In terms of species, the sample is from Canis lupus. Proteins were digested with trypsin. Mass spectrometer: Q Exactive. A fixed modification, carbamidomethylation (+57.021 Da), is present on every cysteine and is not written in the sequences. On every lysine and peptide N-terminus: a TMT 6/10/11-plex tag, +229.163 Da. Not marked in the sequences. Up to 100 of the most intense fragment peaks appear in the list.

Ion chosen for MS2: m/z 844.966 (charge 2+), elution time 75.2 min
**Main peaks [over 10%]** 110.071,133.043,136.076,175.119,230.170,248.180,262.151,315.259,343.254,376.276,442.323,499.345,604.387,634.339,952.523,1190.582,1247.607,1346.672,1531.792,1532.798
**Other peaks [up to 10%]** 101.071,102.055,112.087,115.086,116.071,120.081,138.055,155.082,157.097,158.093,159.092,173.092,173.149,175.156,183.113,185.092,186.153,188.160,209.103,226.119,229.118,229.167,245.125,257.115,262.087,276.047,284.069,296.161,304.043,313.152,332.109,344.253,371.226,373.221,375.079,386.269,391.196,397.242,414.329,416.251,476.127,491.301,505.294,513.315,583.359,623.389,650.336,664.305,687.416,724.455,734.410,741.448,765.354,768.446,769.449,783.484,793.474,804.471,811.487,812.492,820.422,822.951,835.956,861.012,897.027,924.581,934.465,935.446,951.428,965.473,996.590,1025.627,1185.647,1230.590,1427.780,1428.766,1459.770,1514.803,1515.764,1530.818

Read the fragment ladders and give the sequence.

Precursor: m/z 844.966; charge: 2+; neutral mass: 1687.917 Da.

Beginning at water plus a proton (19.018), read the y ions from the C-terminus:
y1 175.119: +156.101 = R
y2 262.151: +87.032 = S
y3 391.196: +129.045 = E
y5 664.305: +273.109 = a gap (could be C(+57.02) + L/I, or S + W, in either order)
y6 765.354: +101.049 = T
y8 965.473: +200.119 = a gap (could be L/I + S, or T + V, in either order)
y10 1190.582: +225.109 = a gap (could be P + Q, in either order)
y11 1247.607: +57.025 = G
y12 1346.672: +99.065 = V
Interval from the last y ion to the full peptide (MH+): 342.25 = L/I with the terminal +229.16

b series, read from the N-terminus, beginning at a proton (1.007):
b1 343.254: +342.247 = L/I with the terminal +229.16
b2 442.323: +99.069 = V
b3 499.345: +57.022 = G
b5 724.455: +225.110 = a gap (could be P + Q, in either order)
b6 811.487: +87.032 = S
b8 1025.627: +214.140 = a gap (could be L/I + T, in either order)
b9 1185.647: +160.020 = C(+57.02)
b11 1427.780: +242.133 = a gap (could be E + L/I, in either order)
b12 1514.803: +87.023 = S
Mass difference, last b ion to MH+ minus H2O: 156.11 = R

Across the two ladders, b 811.487 to the complement of y 765.354: 113.09 = L/I
Across the two ladders, b 1185.647 to the complement of y 391.196: 113.09 = L/I

Sequence with mass gaps: LVG[225.110]SLTCLESR. Read L as L or I.

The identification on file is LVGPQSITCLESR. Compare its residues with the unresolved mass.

225.110 = PQ (calculated 225.111)
Peptide mass: 1687.913 Da (calculated).

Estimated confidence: firm
Fragment annotation: Imm-Q at 101.07, Imm-E at 102.06, Imm-R-NH3 at 112.09, Imm-C(cam) at 133.04, y1-NH3 at 158.09, y1 at 175.12, intact tag at 230.17, y2-NH3 at 245.13, y2 at 262.15, int. PQS at 313.15, a1 at 315.26, b1 at 343.25, y3 at 391.20, a2 at 414.33, b2 at 442.32, b3 at 499.35, y5 at 664.31, b5 at 724.46, y6 at 765.35, b6-H2O at 793.47, b6 at 811.49, p-H2O++ at 835.96, y8 at 965.47, b8 at 1025.63, b9 at 1185.65, y10 at 1190.58, y11-NH3 at 1230.59, y11 at 1247.61, y12 at 1346.67, b11 at 1427.78, b12 at 1514.80